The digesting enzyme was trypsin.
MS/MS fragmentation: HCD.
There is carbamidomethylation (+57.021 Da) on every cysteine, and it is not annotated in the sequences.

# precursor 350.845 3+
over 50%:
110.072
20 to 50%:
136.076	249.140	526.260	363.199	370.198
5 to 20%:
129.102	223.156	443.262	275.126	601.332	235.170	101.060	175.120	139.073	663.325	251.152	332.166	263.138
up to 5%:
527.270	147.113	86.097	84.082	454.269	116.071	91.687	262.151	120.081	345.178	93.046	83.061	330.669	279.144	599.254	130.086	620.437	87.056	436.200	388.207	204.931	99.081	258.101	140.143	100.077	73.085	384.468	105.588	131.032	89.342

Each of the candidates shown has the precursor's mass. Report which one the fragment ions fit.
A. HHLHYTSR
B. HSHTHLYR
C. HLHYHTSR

A
Per candidate, the matched b and y ions number 9 for A, 1 for B and 7 for C.

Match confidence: high, 99%
Fragment ions:
| m/z | ion |
|---|---|
| 175.120 | y1+ |
| 262.151 | y2+ |
| 363.199 | y3+ |
| 526.260 | y4+ |
| 663.325 | y5+ |
| 332.166 | y5++ |
| 275.126 | b2+ |
| 388.207 | b3+ |
| 263.138 | b4++ |
| 370.198 | b3-H2O+ |
| 223.156 | internal-HL-CO |
| 251.152 | internal-HL |
| 86.097 | imm L/I |
| 110.072 | imm H |
| 136.076 | imm Y |